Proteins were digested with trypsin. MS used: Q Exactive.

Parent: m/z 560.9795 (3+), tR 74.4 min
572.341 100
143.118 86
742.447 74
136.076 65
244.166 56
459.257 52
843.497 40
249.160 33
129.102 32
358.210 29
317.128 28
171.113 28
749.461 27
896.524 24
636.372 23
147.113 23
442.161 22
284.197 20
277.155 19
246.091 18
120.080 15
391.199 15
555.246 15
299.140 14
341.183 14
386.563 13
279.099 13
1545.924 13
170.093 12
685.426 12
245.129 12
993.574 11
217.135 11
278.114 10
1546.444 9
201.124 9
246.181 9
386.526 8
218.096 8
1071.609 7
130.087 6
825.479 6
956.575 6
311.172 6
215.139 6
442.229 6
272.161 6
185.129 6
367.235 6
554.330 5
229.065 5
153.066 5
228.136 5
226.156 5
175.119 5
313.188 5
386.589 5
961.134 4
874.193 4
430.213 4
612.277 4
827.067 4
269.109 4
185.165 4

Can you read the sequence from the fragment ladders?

The precursor is at m/z 560.9795, its charge is 3+, and its neutral mass is 1679.917 Da.

The y series is read from the C-terminus and starts from water plus a proton (19.018):
y1 147.113: +128.095 = K
y2 244.166: +97.053 = P
y3 358.210: +114.044 = N
y4 459.257: +101.047 = T
y5 572.341: +113.084 = L/I
y6 685.426: +113.085 = L/I
y7 742.447: +57.021 = G
y8 843.497: +101.050 = T
y9 956.575: +113.078 = L/I
y10 1071.609: +115.034 = D
Delta mass, final y ion to intact peptide (MH+): 609.31 = a stretch that the mass alone does not identify

The b-ion series, read from the N-terminus, with a start of 1.007 (one proton):
b2 171.113: +170.106 = possibly A + V, or G + L/I
b3 284.197: +113.084 = L/I

Given the precursor mass, the b ion at 284.197 and the y ion at 1071.609 break bonds that are 326.13 apart: a mass that would fit Y + Y

Result: <170.106>L<326.13>DLTGLLTNPK, incomplete where a mass is shown. Any L could be I.

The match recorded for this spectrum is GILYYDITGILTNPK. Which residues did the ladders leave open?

The gap of 170.106 is GI, calculated 170.106.
The gap of 326.13 is YY, calculated 326.127.
Whole peptide: calculated 1679.913 Da, measured 1679.917.

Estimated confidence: 99%
Peak annotations: 129.102 [y1-H2O]; 130.087 [y1-NH3]; 136.076 [Imm-Y]; 143.118 [a2]; 147.113 [y1]; 171.113 [b2]; 215.139 [int. IT]; 226.156 [y2-H2O]; 244.166 [y2]; 249.160 [int. LY-CO]; 272.161 [int. ITG]; 277.155 [int. LY]; 279.099 [int. YD]; 284.197 [b3]; 341.183 [y3-NH3]; 358.210 [y3]; 442.161 [int. YYD]; 442.229 [y4-NH3]; 459.257 [y4]; 554.330 [y5-H2O]; 555.246 [int. LYYD]; 572.341 [y5]; 685.426 [y6]; 742.447 [y7]; 825.479 [y8-H2O]; 843.497 [y8]; 956.575 [y9]; 1071.609 [y10]